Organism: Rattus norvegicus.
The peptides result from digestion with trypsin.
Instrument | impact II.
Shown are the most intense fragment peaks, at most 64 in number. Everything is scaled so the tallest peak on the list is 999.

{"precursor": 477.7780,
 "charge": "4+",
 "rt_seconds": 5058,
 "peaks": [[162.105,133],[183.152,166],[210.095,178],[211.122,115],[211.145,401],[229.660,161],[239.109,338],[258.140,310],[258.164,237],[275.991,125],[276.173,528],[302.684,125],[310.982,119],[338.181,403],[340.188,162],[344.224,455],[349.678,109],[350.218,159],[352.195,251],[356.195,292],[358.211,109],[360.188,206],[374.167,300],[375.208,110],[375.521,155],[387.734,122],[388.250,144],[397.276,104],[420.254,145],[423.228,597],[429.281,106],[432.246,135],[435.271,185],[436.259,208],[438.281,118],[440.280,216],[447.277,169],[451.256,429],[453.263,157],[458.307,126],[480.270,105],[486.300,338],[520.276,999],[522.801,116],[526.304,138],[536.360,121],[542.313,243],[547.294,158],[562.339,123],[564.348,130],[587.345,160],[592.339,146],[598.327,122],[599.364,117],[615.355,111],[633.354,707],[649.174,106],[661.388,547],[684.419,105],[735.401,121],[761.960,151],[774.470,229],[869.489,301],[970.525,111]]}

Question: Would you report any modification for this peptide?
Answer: The answer is no.

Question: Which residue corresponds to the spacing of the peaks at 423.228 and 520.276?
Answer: Peak-to-peak difference 97.048; matches proline (P), residue mass 97.053.

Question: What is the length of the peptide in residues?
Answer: 16 residues in total.

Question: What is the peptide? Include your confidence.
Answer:
#1 KFPLEPLITHVLPFEK - almost certain, 99%

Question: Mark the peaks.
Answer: 258.140 is y2-H2O, 258.164 is b2-H2O, 276.173 is b2, 338.181 is internal-THV, 340.188 is internal-PLE, 350.218 is internal-HVL, 352.195 is internal-ITH, 356.195 is b3-NH3, 358.211 is y6-NH3²⁺, 423.228 is y3, 486.300 is b4, 520.276 is y4, 542.313 is y9²⁺, 598.327 is b5-NH3, 615.355 is b5, 633.354 is y5, 869.489 is y7, 970.525 is y8